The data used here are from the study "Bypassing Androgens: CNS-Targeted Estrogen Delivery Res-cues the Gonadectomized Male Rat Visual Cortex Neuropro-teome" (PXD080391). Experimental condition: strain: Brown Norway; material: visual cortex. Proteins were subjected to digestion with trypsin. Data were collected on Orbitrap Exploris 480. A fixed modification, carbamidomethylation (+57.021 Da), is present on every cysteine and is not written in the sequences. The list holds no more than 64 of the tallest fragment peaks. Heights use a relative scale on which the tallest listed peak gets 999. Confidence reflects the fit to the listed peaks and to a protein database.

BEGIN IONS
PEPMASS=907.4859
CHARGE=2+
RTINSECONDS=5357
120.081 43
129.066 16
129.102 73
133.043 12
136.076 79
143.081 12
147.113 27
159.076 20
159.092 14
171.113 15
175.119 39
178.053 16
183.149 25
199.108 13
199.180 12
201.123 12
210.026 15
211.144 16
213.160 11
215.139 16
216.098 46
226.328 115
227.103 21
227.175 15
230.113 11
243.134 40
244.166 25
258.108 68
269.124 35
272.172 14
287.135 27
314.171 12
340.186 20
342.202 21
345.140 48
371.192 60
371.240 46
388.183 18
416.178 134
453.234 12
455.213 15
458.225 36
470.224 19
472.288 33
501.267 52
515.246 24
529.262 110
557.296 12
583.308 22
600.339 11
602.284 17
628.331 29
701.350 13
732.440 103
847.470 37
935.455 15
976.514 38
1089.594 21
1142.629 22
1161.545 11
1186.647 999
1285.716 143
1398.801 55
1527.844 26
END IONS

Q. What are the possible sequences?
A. ASQELVPIEDFITPVR [very high]

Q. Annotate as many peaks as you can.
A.
175.119  y1
371.240  y3
472.288  y4
732.440  y6
847.470  y7
976.514  y8
1089.594  y9
1186.647  y10
1285.716  y11
1398.801  y12
1527.844  y13
159.076  b2
287.135  b3
416.178  b4
529.262  b5
628.331  b6
269.124  b3-H2O
388.183  a4
501.267  a5
600.339  a6
171.113  internal TP-CO
183.149  internal PI-CO
199.108  internal TP
211.144  internal PI
213.160  internal LV
215.139  internal IT
216.098  internal SQ
230.113  internal QE-CO
243.134  internal EL
258.108  internal QE
340.186  internal PIE
342.202  internal ELV
345.140  internal SQE
371.192  internal QEL
455.213  internal PIED
458.225  internal SQEL
602.284  internal PIEDF
120.081  F immonium

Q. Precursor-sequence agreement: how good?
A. We calculate m/z 907.4884, so the error is -2.7 ppm.

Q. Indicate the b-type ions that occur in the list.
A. b2, b3, b4, b5 and b6.

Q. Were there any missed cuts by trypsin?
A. Count: 0.